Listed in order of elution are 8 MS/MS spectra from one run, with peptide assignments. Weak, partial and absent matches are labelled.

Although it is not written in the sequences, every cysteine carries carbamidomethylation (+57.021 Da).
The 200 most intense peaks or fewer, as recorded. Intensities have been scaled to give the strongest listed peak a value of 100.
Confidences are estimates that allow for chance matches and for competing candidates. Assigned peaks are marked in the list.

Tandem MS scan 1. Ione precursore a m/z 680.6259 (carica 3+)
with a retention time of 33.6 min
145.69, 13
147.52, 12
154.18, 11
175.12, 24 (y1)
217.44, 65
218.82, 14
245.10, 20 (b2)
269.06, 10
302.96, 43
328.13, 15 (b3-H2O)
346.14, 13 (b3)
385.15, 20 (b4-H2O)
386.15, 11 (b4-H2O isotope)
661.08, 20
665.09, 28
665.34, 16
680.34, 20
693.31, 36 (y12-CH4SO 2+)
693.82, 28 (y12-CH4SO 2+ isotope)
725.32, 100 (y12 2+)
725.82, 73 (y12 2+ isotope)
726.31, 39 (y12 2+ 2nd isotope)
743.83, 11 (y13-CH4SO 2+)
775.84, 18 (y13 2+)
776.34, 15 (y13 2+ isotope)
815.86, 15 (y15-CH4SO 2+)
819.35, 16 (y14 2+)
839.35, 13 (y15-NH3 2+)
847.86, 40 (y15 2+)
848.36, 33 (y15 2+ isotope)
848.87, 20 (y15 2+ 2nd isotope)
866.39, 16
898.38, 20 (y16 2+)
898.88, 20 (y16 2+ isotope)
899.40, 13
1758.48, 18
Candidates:
  (ac)-AMTGSTPCSSM(ox)SNHTKER (0.90)
Mods: acetylation on the N-terminus and oxidation on M11
Elemental formula: C78H130N26O32S3
Cleavages seen: 6 of 17

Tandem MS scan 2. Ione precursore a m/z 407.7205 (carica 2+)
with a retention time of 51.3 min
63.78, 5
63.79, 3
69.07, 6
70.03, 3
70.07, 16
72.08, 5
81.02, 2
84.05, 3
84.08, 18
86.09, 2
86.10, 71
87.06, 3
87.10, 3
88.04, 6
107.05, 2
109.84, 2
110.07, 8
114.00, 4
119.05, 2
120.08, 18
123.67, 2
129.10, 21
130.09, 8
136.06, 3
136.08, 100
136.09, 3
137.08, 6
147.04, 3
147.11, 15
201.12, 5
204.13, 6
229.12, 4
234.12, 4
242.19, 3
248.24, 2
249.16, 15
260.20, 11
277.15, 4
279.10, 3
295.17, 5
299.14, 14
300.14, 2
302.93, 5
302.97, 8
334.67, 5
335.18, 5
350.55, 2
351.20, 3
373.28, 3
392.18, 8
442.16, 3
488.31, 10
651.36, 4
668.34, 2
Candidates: not identified

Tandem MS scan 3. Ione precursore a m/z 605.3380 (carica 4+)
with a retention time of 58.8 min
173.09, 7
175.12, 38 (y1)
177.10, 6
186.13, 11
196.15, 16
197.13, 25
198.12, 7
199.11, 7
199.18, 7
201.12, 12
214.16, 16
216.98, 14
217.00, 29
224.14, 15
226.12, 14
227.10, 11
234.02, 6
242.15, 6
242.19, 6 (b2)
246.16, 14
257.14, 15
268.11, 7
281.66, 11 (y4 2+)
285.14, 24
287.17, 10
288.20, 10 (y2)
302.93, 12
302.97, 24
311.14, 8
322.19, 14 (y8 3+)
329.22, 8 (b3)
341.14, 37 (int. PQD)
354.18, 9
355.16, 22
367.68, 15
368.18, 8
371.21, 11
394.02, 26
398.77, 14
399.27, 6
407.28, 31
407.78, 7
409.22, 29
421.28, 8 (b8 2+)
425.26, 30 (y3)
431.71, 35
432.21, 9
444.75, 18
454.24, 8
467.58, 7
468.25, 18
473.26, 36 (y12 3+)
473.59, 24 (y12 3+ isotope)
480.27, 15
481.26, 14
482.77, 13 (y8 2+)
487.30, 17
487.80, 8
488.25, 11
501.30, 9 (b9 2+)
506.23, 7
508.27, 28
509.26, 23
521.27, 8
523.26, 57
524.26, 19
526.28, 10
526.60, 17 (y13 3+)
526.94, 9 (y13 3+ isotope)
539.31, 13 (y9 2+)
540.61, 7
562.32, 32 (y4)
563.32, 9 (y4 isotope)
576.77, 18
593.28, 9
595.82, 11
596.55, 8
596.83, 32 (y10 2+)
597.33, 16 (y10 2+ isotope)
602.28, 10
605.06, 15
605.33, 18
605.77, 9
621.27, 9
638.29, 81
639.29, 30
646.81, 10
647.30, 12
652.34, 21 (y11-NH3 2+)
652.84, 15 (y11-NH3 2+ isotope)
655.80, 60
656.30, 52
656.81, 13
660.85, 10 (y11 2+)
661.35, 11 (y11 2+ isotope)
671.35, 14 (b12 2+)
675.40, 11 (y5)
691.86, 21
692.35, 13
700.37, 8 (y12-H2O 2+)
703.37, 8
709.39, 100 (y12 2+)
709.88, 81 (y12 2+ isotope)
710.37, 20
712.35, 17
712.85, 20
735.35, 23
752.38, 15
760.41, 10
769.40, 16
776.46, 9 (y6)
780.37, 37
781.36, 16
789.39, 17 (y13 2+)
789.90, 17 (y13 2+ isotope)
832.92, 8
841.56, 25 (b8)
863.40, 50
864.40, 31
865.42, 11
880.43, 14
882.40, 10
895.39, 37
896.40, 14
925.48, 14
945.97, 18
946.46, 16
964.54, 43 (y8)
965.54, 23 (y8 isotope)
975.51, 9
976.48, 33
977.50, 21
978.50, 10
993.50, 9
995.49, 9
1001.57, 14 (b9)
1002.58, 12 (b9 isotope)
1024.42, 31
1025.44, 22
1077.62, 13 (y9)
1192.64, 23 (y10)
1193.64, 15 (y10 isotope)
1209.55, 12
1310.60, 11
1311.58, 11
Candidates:
  KLSKLTGICPQDITSTLHHLR (0.99)
Mods: only the fixed ones
Elemental formula: C105H180N32O31S
Cleavages seen: 14 of 20

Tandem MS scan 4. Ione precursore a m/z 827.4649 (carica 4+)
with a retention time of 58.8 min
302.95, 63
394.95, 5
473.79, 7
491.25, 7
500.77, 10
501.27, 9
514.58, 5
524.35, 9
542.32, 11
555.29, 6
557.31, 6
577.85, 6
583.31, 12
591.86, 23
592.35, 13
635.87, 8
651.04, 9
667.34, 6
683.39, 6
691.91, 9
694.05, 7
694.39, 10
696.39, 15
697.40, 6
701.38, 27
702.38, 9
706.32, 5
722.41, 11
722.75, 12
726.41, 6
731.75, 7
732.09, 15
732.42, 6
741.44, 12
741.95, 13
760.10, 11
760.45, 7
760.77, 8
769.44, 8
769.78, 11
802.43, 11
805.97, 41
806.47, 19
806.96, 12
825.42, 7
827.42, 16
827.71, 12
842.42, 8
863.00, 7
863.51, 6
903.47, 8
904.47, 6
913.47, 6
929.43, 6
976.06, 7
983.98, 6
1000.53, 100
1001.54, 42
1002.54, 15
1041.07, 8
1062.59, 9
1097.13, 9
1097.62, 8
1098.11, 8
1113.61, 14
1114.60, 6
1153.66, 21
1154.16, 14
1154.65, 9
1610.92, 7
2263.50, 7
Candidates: unassigned

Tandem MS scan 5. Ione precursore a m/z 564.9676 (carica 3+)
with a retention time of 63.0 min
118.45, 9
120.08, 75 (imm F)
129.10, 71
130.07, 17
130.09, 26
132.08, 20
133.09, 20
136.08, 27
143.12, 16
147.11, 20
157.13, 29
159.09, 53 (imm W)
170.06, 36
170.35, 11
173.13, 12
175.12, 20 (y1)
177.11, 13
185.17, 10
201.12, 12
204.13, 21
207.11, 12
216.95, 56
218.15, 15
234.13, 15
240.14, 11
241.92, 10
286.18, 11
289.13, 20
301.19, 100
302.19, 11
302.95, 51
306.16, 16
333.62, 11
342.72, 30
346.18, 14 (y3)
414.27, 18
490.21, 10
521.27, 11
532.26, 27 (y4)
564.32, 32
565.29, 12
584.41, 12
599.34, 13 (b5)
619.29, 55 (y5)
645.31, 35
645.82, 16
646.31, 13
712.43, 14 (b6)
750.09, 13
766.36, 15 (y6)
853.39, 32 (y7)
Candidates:
  LLRDTLQSFSWNGR (0.99)
Mods: none
Elemental formula: C75H117N23O22
Cleavages seen: 8 of 13

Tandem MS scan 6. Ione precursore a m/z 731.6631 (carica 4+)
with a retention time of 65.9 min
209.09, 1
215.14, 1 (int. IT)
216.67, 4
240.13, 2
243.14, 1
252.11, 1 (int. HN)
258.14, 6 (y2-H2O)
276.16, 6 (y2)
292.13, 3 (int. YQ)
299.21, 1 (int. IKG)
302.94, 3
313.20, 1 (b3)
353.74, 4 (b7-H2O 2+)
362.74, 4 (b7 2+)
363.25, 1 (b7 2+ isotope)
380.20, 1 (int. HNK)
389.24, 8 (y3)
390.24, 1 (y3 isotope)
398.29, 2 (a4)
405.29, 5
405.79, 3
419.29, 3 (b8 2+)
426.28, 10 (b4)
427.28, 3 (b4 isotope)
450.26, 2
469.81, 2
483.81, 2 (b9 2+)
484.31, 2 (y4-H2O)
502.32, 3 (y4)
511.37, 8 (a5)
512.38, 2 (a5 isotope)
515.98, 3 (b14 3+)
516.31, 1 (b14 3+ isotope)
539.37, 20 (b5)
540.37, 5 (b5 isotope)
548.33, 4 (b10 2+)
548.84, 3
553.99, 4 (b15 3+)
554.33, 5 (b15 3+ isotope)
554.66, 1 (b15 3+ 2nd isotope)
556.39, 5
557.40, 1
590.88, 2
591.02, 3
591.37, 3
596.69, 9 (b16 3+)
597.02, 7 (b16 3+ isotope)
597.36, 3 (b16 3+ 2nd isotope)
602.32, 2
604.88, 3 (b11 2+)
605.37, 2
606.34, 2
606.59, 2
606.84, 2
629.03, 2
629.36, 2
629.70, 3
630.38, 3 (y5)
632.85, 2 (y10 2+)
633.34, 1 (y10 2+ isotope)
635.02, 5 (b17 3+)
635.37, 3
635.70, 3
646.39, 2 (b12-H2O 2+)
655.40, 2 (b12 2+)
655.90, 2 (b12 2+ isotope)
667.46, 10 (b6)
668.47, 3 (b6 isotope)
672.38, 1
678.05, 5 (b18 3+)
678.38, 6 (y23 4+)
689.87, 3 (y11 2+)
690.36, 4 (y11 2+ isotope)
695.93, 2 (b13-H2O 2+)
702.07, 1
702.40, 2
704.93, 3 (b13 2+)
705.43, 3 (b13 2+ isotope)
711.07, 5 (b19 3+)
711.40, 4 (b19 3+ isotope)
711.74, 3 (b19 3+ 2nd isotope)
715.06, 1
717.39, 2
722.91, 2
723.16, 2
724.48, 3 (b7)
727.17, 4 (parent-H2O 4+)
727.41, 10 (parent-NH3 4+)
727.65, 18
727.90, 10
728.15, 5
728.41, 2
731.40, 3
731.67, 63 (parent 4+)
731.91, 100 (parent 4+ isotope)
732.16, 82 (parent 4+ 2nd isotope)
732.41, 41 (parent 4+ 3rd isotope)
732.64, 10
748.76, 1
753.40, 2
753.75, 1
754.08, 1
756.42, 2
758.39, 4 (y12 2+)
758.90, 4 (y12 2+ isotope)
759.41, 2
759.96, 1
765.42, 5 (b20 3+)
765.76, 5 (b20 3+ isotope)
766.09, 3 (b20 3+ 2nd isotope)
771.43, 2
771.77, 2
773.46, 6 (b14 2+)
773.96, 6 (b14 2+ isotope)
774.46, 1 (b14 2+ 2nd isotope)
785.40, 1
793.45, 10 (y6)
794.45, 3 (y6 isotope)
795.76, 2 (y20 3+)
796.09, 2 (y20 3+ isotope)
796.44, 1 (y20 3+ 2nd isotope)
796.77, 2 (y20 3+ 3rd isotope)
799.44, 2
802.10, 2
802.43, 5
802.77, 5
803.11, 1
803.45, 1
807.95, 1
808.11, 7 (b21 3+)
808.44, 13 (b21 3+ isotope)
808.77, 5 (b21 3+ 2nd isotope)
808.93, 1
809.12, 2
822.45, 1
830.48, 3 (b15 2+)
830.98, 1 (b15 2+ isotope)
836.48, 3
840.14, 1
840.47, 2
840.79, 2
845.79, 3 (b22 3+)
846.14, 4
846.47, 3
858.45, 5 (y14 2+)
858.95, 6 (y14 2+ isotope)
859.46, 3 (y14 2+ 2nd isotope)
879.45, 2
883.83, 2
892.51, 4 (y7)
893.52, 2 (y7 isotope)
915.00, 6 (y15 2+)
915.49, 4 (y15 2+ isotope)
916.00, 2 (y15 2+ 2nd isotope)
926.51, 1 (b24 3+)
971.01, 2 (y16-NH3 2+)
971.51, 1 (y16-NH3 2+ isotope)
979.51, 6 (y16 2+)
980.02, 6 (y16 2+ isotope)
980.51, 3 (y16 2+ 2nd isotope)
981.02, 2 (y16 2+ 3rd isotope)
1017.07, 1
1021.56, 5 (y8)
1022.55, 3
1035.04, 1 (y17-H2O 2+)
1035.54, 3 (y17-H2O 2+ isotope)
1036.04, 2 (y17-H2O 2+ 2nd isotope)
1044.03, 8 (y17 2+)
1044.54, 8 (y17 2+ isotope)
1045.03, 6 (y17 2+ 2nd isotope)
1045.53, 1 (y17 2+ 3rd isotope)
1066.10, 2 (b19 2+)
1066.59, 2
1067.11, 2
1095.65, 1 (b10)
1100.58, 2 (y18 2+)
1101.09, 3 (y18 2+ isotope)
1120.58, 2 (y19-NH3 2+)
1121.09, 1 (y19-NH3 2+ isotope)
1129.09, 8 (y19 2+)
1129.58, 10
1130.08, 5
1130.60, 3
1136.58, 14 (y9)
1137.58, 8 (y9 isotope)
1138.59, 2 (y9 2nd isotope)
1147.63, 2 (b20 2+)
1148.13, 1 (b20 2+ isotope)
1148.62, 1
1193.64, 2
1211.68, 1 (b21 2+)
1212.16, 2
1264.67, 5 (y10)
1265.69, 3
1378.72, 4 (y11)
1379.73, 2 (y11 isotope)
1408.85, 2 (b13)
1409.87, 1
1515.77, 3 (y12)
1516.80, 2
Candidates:
  RGVIIKGLEEITVHNKDEVYQILEK (0.99)
Mods: none
Elemental formula: C131H219N35O40
Cleavages seen: 23 of 24

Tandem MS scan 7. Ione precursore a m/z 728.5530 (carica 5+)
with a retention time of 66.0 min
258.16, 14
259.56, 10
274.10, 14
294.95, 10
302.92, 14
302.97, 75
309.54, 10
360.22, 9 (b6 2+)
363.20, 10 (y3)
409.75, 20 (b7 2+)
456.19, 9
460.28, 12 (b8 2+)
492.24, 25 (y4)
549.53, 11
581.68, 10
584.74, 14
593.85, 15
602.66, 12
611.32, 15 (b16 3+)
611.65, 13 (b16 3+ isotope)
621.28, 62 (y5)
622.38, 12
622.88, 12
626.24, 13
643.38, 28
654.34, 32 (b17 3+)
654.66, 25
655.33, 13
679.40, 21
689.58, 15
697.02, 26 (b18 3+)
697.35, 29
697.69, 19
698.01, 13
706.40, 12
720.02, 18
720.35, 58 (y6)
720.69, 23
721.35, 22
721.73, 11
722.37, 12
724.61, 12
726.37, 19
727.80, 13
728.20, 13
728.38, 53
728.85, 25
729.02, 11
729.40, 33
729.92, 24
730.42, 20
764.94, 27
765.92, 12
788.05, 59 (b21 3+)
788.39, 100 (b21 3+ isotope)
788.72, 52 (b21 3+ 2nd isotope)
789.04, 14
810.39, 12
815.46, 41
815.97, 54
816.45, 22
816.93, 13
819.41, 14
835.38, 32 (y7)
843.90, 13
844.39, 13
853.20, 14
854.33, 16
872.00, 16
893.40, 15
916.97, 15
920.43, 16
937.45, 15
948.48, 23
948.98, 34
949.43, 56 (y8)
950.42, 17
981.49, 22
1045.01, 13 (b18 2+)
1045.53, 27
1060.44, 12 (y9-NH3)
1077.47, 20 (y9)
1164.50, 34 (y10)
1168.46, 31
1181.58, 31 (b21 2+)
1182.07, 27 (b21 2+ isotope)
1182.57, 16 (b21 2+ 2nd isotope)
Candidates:
  RHPSIKVTAEDFVHDVEQSADISQNDVEETSR (0.90)
Mods: none
Elemental formula: C152H240N46O58
Cleavages seen: 15 of 31

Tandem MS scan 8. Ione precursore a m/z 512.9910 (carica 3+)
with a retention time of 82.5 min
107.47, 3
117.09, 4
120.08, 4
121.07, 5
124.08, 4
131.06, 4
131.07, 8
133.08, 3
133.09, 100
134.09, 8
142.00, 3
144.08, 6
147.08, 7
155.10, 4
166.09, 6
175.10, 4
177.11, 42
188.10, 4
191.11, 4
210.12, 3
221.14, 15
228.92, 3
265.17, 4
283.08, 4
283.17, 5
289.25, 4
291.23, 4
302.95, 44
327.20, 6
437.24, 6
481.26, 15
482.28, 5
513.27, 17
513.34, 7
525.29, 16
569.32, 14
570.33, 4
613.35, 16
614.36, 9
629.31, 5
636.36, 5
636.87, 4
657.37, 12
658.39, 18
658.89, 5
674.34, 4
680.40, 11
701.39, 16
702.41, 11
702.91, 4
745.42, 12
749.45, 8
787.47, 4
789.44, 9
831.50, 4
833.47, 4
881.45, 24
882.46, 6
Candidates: no confident match

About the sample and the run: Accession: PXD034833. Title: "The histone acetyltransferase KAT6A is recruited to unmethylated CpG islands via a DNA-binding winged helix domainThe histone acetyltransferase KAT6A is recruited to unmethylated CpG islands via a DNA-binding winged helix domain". The biological source of the sample is Homo sapiens. Affinity purification–mass spectrometry to identify interaction partners of the histone acetyltransferase KAT6A. FLAG-HA-tagged wild-type KAT6A, a winged helix WH1 KQ-AA DNA-binding mutant and a FLAG-HA-GFP control were stably expressed in HEK293 cells and immunoprecipitated, in biological triplicates. Recorded for this sample: strain: HEK293; material: cells; extract: FLAG immunoprecipitation. Digest: trypsin. Fragment spectra were generated by HCD and measured on Q Exactive HF.